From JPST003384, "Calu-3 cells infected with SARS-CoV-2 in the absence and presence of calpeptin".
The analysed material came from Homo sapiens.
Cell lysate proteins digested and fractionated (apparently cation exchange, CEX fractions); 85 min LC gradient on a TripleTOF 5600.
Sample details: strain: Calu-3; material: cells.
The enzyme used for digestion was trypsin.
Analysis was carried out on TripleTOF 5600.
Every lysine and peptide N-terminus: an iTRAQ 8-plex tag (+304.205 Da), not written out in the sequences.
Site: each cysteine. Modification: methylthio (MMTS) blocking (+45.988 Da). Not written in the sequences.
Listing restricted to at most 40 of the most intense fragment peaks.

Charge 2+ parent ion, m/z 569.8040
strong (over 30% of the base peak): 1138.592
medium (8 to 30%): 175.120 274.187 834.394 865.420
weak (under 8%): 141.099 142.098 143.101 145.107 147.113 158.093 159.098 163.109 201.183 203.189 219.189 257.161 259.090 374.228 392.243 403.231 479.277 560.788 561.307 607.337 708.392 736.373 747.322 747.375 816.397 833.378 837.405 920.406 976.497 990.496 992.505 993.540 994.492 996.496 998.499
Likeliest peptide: SSQEEVR
Posterior probability: 99%
Runners-up: none
Modifications: only the fixed ones
Elemental formula: C39[13C]7H79N14[15N]O18
Theoretical neutral mass: 1137.5933 Da
Precursor error: +0.2 ppm
Share of listed intensity explained: 30%
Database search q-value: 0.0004
Protein: Heterogeneous nuclear ribonucleoprotein F (HNRNPF, P52597)
Position in protein: 186-192
Species: Homo sapiens
Precursor neutral mass: 1137.593 Da
Order taken from the database: none
Assignments: 274.187: y2, 175.120: y1, 865.420: b5, 736.373: b4, 392.243: b1, 403.231: y3, 158.093: y1-NH3, 747.375: y6, 607.337: b3, 479.277: b2, 257.161: y2-NH3, 560.788: precursor-H2O^2+, 159.098: y1-NH3 isotope